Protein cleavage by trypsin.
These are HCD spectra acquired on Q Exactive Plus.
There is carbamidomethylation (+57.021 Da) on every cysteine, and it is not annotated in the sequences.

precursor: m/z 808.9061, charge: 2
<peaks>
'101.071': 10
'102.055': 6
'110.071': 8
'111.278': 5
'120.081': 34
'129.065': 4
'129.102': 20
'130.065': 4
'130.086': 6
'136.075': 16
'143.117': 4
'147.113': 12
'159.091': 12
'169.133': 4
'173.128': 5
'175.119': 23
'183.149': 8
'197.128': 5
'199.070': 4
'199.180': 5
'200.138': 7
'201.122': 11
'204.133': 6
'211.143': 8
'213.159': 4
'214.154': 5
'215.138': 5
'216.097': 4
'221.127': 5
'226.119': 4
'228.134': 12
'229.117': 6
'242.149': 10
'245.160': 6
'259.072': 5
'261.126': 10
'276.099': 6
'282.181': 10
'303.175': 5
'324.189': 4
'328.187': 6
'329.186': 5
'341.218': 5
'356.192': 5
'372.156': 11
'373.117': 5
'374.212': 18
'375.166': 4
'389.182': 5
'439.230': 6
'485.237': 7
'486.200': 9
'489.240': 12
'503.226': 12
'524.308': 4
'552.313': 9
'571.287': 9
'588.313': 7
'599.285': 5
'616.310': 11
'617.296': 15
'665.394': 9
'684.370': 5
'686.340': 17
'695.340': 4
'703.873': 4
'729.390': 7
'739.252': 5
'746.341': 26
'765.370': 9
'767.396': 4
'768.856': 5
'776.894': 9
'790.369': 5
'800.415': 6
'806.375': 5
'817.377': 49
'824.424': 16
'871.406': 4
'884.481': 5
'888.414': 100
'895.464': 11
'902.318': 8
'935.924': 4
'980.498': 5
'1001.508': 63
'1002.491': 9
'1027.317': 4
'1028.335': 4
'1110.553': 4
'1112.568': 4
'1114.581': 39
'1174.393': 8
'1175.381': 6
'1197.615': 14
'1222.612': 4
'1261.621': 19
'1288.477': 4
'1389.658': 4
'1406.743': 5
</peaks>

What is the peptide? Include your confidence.
GGIQM[+15.9949]LLAAEQDAQR
Certainty: secure
Competing matches: nothing close

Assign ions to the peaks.
101.071 (imm(Q)), 102.055 (imm(E)), 175.119 (y1), 200.138 (a3), 214.154 (int. IQ-CO), 228.134 (b3), 242.149 (int. IQ), 261.126 (int. M[+15.9949]L), 276.099 (int. QM[+15.9949]), 303.175 (y2), 356.192 (b4), 374.212 (y3), 389.182 (int. IQM[+15.9949]), 439.230 (b5-CH4SO), 486.200 (b5-NH3), 489.240 (y4), 503.226 (b5), 552.313 (b6-CH4SO), 588.313 (a6), 599.285 (b6-NH3), 616.310 (b6), 617.296 (y5), 665.394 (b7-CH4SO), 686.340 (y12-H2O++), 695.340 (y12++), 729.390 (b7), 746.341 (y6), 817.377 (y7), 888.414 (y8), 1001.508 (y9), 1110.553 (b11-H2O), 1114.581 (y10), 1197.615 (y11-CH4SO), 1261.621 (y11), 1389.658 (y12)

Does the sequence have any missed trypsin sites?
Count: 0.

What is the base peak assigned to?
m/z 888.414 is identified as y8, representing the last 8 residues (AAEQDAQR), charge 1+.

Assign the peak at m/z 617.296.
m/z: 617.296 | Ion: y5 | Description: the last 5 residues (QDAQR), charge 1+

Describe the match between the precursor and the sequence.
The calculated value is m/z 808.9067, and the resulting error is -0.7 ppm.